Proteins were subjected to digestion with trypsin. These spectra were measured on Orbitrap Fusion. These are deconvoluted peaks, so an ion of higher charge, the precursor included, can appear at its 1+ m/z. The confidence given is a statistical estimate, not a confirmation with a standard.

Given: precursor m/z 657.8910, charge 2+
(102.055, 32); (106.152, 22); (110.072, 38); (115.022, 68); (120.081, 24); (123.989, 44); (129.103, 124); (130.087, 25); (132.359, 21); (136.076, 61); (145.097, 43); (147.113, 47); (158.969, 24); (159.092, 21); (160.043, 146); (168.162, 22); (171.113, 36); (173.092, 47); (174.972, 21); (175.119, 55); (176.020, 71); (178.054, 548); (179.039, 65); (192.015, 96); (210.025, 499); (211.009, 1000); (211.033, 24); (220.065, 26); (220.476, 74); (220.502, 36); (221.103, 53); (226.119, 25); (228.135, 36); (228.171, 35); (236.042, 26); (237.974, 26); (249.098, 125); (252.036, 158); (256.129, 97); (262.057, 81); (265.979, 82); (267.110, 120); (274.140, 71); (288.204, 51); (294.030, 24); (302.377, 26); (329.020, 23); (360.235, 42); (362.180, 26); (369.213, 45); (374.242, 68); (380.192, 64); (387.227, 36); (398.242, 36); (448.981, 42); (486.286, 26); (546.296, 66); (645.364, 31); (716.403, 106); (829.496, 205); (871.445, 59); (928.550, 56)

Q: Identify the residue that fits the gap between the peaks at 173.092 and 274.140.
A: The step is 101.048; threonine (T) has residue mass 101.048 and matches it.

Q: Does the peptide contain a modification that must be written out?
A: No.

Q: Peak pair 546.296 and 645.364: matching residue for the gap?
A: For a gap of 99.068, the match is valine (V), with residue mass 99.068.

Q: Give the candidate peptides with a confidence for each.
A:
1. TATLVLAVGEGRK: 99%

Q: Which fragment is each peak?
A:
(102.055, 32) [imm(E)]; (106.152, 22) [?]; (110.072, 38) [?]; (115.022, 68) [?]; (120.081, 24) [?]; (123.989, 44) [?]; (129.103, 124) [y1-18]; (130.087, 25) [y1-17]; (132.359, 21) [?]; (136.076, 61) [?]; (145.097, 43) [a2]; (147.113, 47) [y1]; (158.969, 24) [?]; (159.092, 21) [?]; (160.043, 146) [?]; (168.162, 22) [?]; (171.113, 36) [?]; (173.092, 47) [b2]; (174.972, 21) [?]; (175.119, 55) [?]; (176.020, 71) [?]; (178.054, 548) [?]; (179.039, 65) [?]; (192.015, 96) [?]; (210.025, 499) [?]; (211.009, 1000) [?]; (211.033, 24) [?]; (220.065, 26) [?]; (220.476, 74) [?]; (220.502, 36) [?]; (221.103, 53) [?]; (226.119, 25) [?]; (228.135, 36) [?]; (228.171, 35) [?]; (236.042, 26) [?]; (237.974, 26) [?]; (249.098, 125) [?]; (252.036, 158) [?]; (256.129, 97) [b3-18]; (262.057, 81) [?]; (265.979, 82) [?]; (267.110, 120) [?]; (274.140, 71) [b3]; (288.204, 51) [?]; (294.030, 24) [?]; (302.377, 26) [?]; (329.020, 23) [?]; (360.235, 42) [y3]; (362.180, 26) [?]; (369.213, 45) [b4-18]; (374.242, 68) [?]; (380.192, 64) [?]; (387.227, 36) [b4]; (398.242, 36) [?]; (448.981, 42) [?]; (486.286, 26) [b5]; (546.296, 66) [y5]; (645.364, 31) [y6]; (716.403, 106) [y7]; (829.496, 205) [y8]; (871.445, 59) [?]; (928.550, 56) [y9]

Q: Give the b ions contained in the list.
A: b2, b3, b4 and b5.

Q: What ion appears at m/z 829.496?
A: At m/z 829.496 the ion is y8, which denotes the last 8 residues (LAVGEGRK), charge 1+.

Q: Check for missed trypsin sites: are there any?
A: 1 missed, following R12.

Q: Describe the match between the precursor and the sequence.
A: The mass error is +0.6 ppm, as the calculated m/z is 657.8906.